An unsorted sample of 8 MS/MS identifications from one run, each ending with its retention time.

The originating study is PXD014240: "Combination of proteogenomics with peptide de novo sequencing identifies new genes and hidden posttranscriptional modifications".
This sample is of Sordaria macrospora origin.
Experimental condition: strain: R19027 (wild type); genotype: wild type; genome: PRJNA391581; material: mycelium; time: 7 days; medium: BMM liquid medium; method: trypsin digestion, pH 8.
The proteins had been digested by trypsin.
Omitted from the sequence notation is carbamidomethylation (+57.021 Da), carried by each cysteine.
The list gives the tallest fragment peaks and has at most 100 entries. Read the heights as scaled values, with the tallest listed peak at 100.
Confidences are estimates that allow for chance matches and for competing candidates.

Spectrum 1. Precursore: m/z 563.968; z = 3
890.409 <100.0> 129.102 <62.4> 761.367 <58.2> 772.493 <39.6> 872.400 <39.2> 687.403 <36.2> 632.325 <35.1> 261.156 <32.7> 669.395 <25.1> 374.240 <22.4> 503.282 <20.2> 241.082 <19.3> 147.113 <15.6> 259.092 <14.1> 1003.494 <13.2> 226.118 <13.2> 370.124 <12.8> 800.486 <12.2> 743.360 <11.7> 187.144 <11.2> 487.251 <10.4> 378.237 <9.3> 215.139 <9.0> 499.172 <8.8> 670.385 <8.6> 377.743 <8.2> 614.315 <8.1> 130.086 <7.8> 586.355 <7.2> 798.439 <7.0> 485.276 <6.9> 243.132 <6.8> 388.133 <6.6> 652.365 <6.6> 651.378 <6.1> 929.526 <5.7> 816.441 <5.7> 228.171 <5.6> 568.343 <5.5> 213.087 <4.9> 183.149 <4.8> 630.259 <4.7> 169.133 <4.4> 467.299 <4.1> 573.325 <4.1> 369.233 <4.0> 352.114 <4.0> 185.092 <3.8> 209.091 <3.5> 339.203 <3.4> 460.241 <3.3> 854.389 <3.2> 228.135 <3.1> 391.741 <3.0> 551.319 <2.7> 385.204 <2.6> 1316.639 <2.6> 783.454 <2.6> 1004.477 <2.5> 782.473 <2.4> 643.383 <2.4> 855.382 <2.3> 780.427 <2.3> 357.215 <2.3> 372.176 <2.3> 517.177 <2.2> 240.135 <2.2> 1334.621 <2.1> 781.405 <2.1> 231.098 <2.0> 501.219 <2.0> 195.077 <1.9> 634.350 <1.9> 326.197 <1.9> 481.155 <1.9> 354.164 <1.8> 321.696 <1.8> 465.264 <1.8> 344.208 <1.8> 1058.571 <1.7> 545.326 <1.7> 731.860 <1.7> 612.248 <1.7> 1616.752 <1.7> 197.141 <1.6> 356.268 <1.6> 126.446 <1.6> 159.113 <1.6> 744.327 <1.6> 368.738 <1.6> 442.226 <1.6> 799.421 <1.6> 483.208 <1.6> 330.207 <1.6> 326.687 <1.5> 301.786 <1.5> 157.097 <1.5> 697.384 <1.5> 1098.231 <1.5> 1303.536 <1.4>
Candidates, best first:
* KVKETTIEEEELNK, probability 0.99
What each peak is: y1 (147.113), y2 (261.156), y3 (374.240), y4 (503.282), y5 (632.325), y6 (761.367), y7 (890.409), y8 (1003.494), y11 (1334.621), y12^2 (731.860), y13^2 (781.405), b2 (228.171), b3 (356.268), b5 (586.355), b6 (687.403), b6^2 (344.208), b7 (800.486), b8 (929.526), b8^2 (465.264), b9 (1058.571), y1-H2O (129.102), y1-NH3 (130.086), y3-NH3 (357.215), y4-H2O (485.276), y5-H2O (614.315), y6-H2O (743.360), y7-H2O (872.400), b4-H2O (467.299), b5-H2O (568.343), b6-H2O (669.395), b7-H2O (782.473), b7-NH3 (783.454), b7-H2O^2 (391.741), a7 (772.493), internal TI-CO (187.144), internal ET-H2O (213.087), internal TI (215.139), internal LN (228.135), internal ET (231.098), internal EE-H2O (241.082), internal IE (243.132), internal EE (259.092), internal IEE-H2O (354.164), internal EEE-H2O (370.124), internal IEE (372.176), internal EEE (388.133), internal KETT (460.241), internal IEEE (501.219), internal EEEE (517.177)
tR = 11.2 min

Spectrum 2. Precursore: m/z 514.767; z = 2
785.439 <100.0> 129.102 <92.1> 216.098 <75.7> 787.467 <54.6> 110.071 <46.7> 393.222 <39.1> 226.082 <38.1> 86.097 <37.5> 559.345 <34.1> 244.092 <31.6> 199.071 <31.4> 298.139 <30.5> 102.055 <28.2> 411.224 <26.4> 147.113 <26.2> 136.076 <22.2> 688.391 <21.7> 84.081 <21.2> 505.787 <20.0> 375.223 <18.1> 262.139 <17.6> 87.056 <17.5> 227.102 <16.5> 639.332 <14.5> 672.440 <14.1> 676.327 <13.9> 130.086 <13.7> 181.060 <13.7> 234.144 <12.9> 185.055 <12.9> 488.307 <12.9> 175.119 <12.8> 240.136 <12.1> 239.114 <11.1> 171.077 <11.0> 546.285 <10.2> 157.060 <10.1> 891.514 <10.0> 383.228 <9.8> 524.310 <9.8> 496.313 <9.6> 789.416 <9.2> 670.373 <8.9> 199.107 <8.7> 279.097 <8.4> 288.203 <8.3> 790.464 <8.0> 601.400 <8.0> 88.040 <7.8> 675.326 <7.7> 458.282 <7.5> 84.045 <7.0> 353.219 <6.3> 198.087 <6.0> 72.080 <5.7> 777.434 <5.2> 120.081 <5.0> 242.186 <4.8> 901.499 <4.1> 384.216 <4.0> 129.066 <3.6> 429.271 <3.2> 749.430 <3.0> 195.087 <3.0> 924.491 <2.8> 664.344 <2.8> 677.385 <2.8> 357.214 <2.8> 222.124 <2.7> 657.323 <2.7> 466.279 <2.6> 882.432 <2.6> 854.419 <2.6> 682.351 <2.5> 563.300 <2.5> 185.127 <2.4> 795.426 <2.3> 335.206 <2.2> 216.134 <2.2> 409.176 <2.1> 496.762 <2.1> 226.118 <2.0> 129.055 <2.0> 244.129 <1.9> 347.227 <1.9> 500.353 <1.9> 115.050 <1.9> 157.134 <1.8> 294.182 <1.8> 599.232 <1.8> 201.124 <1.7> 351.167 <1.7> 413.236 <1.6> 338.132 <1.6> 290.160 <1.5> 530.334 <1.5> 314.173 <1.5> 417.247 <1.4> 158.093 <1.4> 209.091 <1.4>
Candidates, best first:
* NEPEALLDK, probability 0.99
What each peak is: y1 (147.113), y2 (262.139), y3 (375.223), y4 (488.307), y5 (559.345), y6 (688.391), y7 (785.439), y7^2 (393.222), b2 (244.092), y1-H2O (129.102), y1-NH3 (130.086), y2-H2O (244.129), y3-H2O (357.214), y6-H2O (670.373), y7-H2O^2 (384.216), b2-H2O (226.082), a1 (87.056), a2 (216.098), internal PEA (298.139), internal EAL (314.173), internal PEAL (411.224), internal PEALL (524.310), internal PEALLD (639.332), E-H2O immonium (84.045), K-NH3 immonium (84.081), L/I immonium (86.097), D immonium (88.040), E immonium (102.055)
tR = 27.2 min

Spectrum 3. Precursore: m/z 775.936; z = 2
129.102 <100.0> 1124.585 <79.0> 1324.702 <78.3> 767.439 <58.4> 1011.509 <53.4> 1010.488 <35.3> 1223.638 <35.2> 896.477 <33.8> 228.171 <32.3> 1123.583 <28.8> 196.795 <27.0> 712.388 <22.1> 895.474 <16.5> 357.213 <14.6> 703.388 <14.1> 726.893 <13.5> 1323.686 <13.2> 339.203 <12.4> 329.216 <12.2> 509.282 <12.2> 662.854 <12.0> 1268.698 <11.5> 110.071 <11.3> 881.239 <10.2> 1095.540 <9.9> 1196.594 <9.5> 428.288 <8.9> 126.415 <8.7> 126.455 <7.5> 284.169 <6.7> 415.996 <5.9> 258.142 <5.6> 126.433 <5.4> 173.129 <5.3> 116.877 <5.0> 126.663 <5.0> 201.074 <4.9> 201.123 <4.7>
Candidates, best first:
* VKTVIDETRPQHK, probability 0.99
What each peak is: y2 (284.169), y4 (509.282), y7 (895.474), y8 (1010.488), y9 (1123.583), y11 (1323.686), b2 (228.171), b3 (329.216), b4 (428.288), y1-H2O (129.102), b7-H2O (767.439), H immonium (110.071)
tR = 4.6 min

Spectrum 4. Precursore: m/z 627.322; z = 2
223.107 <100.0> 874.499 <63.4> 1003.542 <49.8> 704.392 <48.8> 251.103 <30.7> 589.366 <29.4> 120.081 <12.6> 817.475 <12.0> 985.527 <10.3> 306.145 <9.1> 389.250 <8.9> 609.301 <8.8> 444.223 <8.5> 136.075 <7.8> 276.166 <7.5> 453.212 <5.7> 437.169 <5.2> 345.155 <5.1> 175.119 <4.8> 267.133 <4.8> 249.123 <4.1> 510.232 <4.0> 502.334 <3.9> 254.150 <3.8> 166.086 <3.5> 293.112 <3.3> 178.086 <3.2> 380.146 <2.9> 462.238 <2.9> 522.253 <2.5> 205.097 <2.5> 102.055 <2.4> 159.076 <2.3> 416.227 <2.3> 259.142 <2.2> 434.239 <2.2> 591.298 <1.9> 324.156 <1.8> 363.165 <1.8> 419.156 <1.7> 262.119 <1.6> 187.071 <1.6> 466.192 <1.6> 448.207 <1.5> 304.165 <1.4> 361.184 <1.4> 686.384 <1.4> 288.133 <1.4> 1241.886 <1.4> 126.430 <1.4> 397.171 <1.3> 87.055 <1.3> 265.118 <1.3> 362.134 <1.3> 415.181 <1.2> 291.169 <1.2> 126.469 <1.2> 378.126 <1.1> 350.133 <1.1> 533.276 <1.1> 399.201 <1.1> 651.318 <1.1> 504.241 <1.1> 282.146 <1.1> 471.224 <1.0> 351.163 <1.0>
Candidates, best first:
* SYEGIDSLLTR, probability 0.99
What each peak is: y1 (175.119), y2 (276.166), y3 (389.250), y4 (502.334), y5 (589.366), y6 (704.392), y7 (817.475), y8 (874.499), y9 (1003.542), b2 (251.103), b3 (380.146), b4 (437.169), y2-NH3 (259.142), y6-H2O (686.384), y9-H2O (985.527), b3-H2O (362.134), b4-H2O (419.156), a2 (223.107), internal EG-CO (159.076), internal EG (187.071), internal YE-CO (265.118), internal YE (293.112), internal YEG (350.133), internal EGID (415.181), E immonium (102.055), Y immonium (136.075)
tR = 57.6 min

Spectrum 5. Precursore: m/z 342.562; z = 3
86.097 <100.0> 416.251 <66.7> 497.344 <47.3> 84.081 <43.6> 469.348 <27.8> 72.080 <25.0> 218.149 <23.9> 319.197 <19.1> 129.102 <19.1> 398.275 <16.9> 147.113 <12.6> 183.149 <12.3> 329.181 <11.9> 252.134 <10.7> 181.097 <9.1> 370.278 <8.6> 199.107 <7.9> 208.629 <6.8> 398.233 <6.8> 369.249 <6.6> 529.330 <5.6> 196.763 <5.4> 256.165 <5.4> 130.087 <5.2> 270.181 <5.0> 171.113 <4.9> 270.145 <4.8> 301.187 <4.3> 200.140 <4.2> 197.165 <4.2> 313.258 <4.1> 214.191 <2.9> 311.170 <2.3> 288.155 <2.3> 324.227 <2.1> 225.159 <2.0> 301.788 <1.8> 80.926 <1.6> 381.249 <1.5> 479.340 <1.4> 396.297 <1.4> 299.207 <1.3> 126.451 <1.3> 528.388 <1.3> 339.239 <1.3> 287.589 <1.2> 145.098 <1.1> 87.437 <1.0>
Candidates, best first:
* KIGVVLPTAK, probability 0.99
What each peak is: y1 (147.113), y2 (218.149), y3 (319.197), y4 (416.251), y4^2 (208.629), y5 (529.330), b3 (299.207), b4 (398.275), b5 (497.344), y1-H2O (129.102), y1-NH3 (130.087), y2-H2O (200.140), y3-H2O (301.187), y5-H2O^2 (256.165), b2-NH3 (225.159), b4-NH3 (381.249), a2 (214.191), a4 (370.278), a5 (469.348), internal IG (171.113), internal PT-H2O (181.097), internal PT (199.107), internal PTA-H2O (252.134), internal PTA (270.145), internal IGV (270.181), internal IGVV (369.249), V immonium (72.080), K-NH3 immonium (84.081), L/I immonium (86.097)
tR = 28.5 min

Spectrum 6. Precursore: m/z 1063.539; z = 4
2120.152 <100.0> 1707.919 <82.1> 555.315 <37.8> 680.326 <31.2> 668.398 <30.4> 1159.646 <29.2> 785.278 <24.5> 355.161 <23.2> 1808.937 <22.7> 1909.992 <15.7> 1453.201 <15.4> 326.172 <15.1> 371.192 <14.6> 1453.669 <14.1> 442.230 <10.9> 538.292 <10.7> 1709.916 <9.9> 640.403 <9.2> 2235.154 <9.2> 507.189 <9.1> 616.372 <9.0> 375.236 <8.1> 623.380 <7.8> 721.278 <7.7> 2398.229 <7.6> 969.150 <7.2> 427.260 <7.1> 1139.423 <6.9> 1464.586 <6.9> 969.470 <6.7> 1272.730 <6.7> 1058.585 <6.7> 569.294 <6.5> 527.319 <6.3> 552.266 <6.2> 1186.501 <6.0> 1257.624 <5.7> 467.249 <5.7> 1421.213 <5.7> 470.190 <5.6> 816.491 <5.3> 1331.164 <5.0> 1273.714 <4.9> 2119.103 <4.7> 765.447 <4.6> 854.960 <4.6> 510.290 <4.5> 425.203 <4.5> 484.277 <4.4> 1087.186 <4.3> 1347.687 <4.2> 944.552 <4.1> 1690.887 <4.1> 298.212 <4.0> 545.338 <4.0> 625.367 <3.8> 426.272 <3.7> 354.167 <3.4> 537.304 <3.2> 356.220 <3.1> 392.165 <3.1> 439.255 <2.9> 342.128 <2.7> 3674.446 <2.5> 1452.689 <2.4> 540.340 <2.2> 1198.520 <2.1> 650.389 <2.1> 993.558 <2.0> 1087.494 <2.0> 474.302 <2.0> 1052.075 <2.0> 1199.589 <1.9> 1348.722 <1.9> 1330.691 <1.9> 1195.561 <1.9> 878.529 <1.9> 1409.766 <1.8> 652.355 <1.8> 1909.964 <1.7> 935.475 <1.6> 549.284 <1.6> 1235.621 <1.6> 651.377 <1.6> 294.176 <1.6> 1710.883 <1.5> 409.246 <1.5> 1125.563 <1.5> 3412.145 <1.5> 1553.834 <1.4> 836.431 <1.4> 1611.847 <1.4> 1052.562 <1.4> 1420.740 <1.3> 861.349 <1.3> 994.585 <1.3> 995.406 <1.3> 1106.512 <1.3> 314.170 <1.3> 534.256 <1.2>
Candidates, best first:
* LALQEIPIDPEQPM(+15.99)FDYDPLTTPGGSHITNQSIAAVSLR, probability 0.99
What each peak is: y3 (375.236), y4 (474.302), y5 (545.338), y6 (616.372), y8 (816.491), y9 (944.552), y10 (1058.585), y11 (1159.646), y12 (1272.730), y13 (1409.766), y15 (1553.834), y17 (1707.919), y18 (1808.937), y19 (1909.992), y21 (2120.152), y22 (2235.154), y23 (2398.229), y25^2 (1330.691), y27^2 (1452.689), b3 (298.212), b4 (426.272), b5 (555.315), b6 (668.398), b7 (765.447), b8 (878.529), b9 (993.558), y17-NH3 (1690.887), y21-NH3^2 (1052.075), b4-NH3 (409.246), b5-H2O (537.304), b5-NH3 (538.292), b6-H2O (650.389), b6-NH3 (651.377), a5 (527.319), a6 (640.403), internal PID (326.172), internal DPE (342.128), internal PEQ (355.161), internal LQE (371.192), internal PM(+15.99)F (392.165), internal IPID (439.255), internal ALQE (442.230), internal DPEQ (470.190), internal LQEI (484.277), internal PM(+15.99)FD (507.189), internal PLTTP (510.290), internal PIDPE (552.266), internal PIDPEQ (680.326), internal PM(+15.99)FDYD (785.278)
tR = 97.2 min

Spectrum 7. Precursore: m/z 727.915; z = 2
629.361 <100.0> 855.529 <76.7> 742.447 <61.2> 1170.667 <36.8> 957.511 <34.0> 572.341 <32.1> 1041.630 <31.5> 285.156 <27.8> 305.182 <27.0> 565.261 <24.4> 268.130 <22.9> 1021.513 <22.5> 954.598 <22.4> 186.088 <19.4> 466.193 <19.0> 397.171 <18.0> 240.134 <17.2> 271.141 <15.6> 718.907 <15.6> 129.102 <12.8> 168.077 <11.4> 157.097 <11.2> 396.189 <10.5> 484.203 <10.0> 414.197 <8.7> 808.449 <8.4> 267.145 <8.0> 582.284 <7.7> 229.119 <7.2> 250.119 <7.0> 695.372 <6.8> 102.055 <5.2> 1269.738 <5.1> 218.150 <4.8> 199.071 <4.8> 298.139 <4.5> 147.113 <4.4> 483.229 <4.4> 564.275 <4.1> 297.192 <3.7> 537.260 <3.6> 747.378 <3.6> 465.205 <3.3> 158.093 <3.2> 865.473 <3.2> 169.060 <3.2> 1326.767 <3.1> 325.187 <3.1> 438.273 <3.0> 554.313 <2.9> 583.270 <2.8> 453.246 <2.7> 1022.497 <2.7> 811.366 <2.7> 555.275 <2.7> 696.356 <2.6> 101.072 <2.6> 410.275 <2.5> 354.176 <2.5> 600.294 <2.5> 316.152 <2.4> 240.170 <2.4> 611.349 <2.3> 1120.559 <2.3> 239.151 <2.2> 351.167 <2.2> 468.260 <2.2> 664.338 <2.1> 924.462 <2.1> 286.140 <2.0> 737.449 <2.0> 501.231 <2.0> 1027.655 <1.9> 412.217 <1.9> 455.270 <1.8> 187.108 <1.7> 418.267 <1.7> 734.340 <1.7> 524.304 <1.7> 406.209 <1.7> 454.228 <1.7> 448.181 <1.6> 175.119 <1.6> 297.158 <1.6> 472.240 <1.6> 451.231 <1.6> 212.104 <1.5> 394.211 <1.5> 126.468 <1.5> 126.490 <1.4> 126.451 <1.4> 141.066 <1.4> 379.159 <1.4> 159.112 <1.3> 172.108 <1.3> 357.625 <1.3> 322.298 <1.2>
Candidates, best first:
* QGVESVILGPGISAK, probability 0.99
What each peak is: y1 (147.113), y2 (218.150), y3 (305.182), y4 (418.267), y6 (572.341), y7 (629.361), y8 (742.447), y9 (855.529), y10 (954.598), y11 (1041.630), y12 (1170.667), y13 (1269.738), y14 (1326.767), b2 (186.088), b3 (285.156), b4 (414.197), b5 (501.231), b6 (600.294), y1-H2O (129.102), y7-H2O (611.349), b2-H2O (168.077), b2-NH3 (169.060), b3-H2O (267.145), b3-NH3 (268.130), b4-H2O (396.189), b4-NH3 (397.171), b5-NH3 (484.203), b6-H2O (582.284), b6-NH3 (583.270), b7-H2O (695.372), b7-NH3 (696.356), b8-H2O (808.449), b9-H2O (865.473), a1 (101.072), a2 (158.093), prec-H2O^2 (718.907), internal SV-CO (159.112), internal SV (187.108), internal GPG (212.104), internal VE (229.119), internal GVE (286.140), internal VES-H2O (298.139), internal VES (316.152), internal LGPG (325.187), E immonium (102.055)
Likely co-fragmented peptide: GVNYPIM(+15.99)NVFER (2+), giving b2 (157.097), y1 (175.119), b3 (271.141), y3 (451.231), y5 (664.338), y7 (924.462), y8 (1021.513)
tR = 57.4 min

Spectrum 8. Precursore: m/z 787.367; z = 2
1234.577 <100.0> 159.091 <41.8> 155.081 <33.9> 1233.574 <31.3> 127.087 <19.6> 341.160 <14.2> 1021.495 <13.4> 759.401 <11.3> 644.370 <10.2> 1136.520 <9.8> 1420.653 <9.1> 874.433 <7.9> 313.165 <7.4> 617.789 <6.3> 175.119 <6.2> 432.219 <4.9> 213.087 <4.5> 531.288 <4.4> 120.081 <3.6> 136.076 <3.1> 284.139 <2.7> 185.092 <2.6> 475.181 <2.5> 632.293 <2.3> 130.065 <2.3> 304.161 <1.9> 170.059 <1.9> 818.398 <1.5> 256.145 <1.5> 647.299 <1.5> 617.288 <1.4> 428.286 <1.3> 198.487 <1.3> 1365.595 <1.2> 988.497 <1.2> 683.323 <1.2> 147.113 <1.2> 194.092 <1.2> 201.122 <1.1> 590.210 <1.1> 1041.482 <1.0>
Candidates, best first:
* GPWPDFDDLVQER, probability 0.99
What each peak is: y1 (175.119), y2 (304.161), y3 (432.219), y4 (531.288), y5 (644.370), y6 (759.401), y7 (874.433), y8 (1021.495), y9 (1136.520), y10 (1233.574), y10^2 (617.288), b2 (155.081), b3 (341.160), a2 (127.087), a3 (313.165), internal PD-CO (185.092), internal PD (213.087), internal PW-CO (256.145), internal PW (284.139), internal PDFD (475.181), internal PDFDD (590.210), F immonium (120.081), W immonium (159.091)
tR = 78.0 min